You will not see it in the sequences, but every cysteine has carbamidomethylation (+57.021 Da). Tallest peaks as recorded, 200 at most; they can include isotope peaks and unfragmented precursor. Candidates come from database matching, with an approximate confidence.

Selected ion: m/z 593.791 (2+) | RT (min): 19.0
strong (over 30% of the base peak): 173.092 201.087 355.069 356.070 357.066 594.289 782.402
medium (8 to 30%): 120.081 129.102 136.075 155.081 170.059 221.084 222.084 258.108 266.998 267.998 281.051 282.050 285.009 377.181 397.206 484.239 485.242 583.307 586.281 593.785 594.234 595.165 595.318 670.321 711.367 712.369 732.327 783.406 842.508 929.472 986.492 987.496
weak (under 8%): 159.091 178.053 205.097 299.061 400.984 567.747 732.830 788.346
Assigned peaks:
a2: 173.092
b2: 201.087
y8: 782.402
y7: 711.367
b3: 258.108
y10: 986.492
y10 isotope: 987.496
y8 isotope: 783.406
y7 isotope: 712.369
immonium Y: 136.075
y1-H2O: 129.102
y9: 929.472
y4: 484.239
immonium F: 120.081
y3: 397.206
y5: 583.307
Proposed peptide: AEGFAGAVSYSK
Match confidence: confident
Modified residues: none
Molecular formula: C53H79N13O18
Calculated mass: 1185.5666 Da
Matched intensity: 35%
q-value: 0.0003
Order not shown by the fragments: A1-E2, G6-A7, Y10-K12

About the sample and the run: Sample conditions: material: biological traces on historical clothing; extract: SDS-PAGE single band, trypsin digest. Proteins were digested with trypsin. MS used: Orbitrap Astral.